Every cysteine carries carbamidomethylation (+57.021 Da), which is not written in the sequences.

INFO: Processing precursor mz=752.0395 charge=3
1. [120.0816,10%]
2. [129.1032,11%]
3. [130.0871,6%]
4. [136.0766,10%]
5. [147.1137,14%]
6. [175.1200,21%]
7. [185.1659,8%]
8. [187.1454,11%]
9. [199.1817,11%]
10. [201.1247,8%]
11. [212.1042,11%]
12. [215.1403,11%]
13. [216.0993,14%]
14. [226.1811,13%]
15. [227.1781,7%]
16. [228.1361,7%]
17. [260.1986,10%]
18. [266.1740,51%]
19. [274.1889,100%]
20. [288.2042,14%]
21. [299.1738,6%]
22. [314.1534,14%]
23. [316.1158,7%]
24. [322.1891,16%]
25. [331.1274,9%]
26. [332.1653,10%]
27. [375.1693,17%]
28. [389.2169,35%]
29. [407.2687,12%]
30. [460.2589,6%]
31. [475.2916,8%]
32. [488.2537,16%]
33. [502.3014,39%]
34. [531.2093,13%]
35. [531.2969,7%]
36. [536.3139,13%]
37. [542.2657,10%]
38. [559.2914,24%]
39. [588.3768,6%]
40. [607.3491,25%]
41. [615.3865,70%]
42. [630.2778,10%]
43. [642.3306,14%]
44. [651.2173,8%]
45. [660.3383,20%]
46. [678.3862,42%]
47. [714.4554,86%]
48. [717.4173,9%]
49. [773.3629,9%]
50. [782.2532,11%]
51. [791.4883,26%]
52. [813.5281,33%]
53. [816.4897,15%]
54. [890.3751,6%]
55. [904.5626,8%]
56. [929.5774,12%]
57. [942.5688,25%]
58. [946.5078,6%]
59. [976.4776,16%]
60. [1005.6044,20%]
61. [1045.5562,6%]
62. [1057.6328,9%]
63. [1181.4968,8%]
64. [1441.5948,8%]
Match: PNYLATMAM[Oxidation]DGMEVVILDVR (probable); else PNYLATMAMDGM[Oxidation]EVVILDVR (unlikely)
Mods: oxidation on M9 | Molecular formula: C97H160N24O31S3 | Calculated monoisotopic mass: 2253.0843 Da | Explained intensity: 54% | Bond coverage: 14 of 19 | Source protein: DDB1- and CUL4-associated factor 7 (DCAF7, P61962) | Position in protein: 234-253 | Protein's organism: Homo sapiens | Observed mass: 2253.097 Da | Residues whose order the peaks leave open: P1-N2, M7-G11
Identified fragments (best match): 136.0766 (Imm-Y), 175.1200 (y1), 199.1817 (internal IL-CO), 212.1042 (b2), 227.1781 (internal IL), 274.1889 (y2), 375.1693 (b3), 389.2169 (y3), 407.2687 (y7²⁺), 460.2589 (a4), 488.2537 (b4), 502.3014 (y4), 531.2969 (a5), 542.2657 (b5-NH3), 559.2914 (b5), 615.3865 (y5), 642.3306 (b6-H2O), 660.3383 (b6), 714.4554 (y6), 773.3629 (b7-H2O), 813.5281 (y7), 942.5688 (y8), 1181.4968 (b11), 1441.5948 (b13)

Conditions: Derived from Homo sapiens. These are HCD spectra.